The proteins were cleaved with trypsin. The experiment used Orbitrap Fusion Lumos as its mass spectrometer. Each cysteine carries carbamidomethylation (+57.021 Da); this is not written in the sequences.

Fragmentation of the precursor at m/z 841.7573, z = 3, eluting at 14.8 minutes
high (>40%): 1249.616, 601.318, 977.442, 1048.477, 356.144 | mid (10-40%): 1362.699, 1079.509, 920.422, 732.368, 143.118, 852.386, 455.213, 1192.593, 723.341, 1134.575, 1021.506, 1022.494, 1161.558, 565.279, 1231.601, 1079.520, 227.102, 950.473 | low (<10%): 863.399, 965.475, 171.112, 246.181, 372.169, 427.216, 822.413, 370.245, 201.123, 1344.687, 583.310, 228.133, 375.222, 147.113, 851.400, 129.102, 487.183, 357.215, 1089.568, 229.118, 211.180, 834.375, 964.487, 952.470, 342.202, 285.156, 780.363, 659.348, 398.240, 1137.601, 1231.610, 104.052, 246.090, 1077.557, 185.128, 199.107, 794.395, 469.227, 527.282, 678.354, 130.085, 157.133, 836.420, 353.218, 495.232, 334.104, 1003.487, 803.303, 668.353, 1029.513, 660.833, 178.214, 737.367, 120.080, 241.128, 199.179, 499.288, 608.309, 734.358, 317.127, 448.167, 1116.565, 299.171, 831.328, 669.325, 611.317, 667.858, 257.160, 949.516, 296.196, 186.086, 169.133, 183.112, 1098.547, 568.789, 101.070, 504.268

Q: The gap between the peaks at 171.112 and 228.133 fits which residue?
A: The interval measures 57.021 and matches glycine (G), residue mass 57.021.

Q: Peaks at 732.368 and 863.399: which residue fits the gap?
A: The gap is 131.031, which matches methionine (M), residue mass 131.040.

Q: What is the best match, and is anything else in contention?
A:
1. GLGGLEGTHQALDLLAGGMMPEEVK | 99%

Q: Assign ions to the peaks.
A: 147.113 is y1+, 246.181 is y2+, 375.222 is y3+, 504.268 is y4+, 601.318 is y5+, 732.368 is y6+, 863.399 is y7+, 920.422 is y8+, 977.442 is y9+, 1048.477 is y10+, 1161.558 is y11+, 171.112 is b2+, 228.133 is b3+, 285.156 is b4+, 398.240 is b5+, 527.282 is b6+, 822.413 is b9+, 950.473 is b10+, 1021.506 is b11+, 1249.616 is b13+, 1362.699 is b14+, 129.102 is y1-H2O+, 130.085 is y1-NH3+, 357.215 is y3-H2O+, 583.310 is y5-H2O+, 1003.487 is b11-H2O+, 1116.565 is b12-H2O+, 1231.610 is b13-H2O+, 1344.687 is b14-H2O+, 143.118 is a2+, 257.160 is a4+, 370.245 is a5+, 499.288 is a6+, 157.133 is int AL-CO, 185.128 is int AL, 186.086 is int AGG, 199.107 is int PE-CO, 201.123 is int LD-CO, 227.102 is int PE, 229.118 is int LD, 246.090 is int GGM, 299.171 is int LAGG, 317.127 is int AGGM, 342.202 is int LDL, 356.144 is int PEE, 455.213 is int PEEV, 487.183 is int MPEE, 101.070 is immonium Q, 104.052 is immonium M